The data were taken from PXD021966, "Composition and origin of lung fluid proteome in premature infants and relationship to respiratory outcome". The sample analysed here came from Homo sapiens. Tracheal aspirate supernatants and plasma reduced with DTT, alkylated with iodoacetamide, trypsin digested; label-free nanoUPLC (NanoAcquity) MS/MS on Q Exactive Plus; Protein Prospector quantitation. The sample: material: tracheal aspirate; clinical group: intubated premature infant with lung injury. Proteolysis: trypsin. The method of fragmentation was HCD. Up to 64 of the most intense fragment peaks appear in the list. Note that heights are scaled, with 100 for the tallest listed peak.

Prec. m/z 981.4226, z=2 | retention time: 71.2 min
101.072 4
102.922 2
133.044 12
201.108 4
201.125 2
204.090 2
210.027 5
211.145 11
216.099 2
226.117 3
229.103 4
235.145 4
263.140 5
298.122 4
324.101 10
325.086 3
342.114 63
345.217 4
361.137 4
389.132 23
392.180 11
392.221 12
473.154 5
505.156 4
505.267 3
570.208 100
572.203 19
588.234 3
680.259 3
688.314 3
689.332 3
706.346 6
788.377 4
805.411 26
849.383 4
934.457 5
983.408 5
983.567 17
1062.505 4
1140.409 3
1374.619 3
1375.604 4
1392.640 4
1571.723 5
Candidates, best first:
1) VYELSNVQEDSQPMC[Carbamidomethyl]Y - 0.99
Mods: carbamidomethylation on C15 | Molecular formula: C83H124N20O31S2 | Theoretical neutral mass: 1960.8183 Da | Precursor neutral mass: 1960.831 Da | Specificity: one end was not made by the enzyme | Order not shown by the fragments: V1-Y2, S5-N6, Q8-E9, D10-Q12, C15-Y16
Labelled peaks: Q immonium 101.072, C(cam) immonium 133.044, int(PM-CO) 201.108, int(LS) 201.125, int(SQ) 216.099, int(QP) 226.117, int(PM) 229.103, a2 235.145, b2 263.140, y2-H2O 324.101, y2 342.114, int(PMC[Carbamidomethyl]) 389.132, b3 392.180, y3 473.154, b4 505.267, y4 570.208, b6 706.346, b7-NH3 788.377, b7 805.411, b9 1062.505, y9-NH3 1140.409, b12-H2O 1374.619, b12-NH3 1375.604, b12 1392.640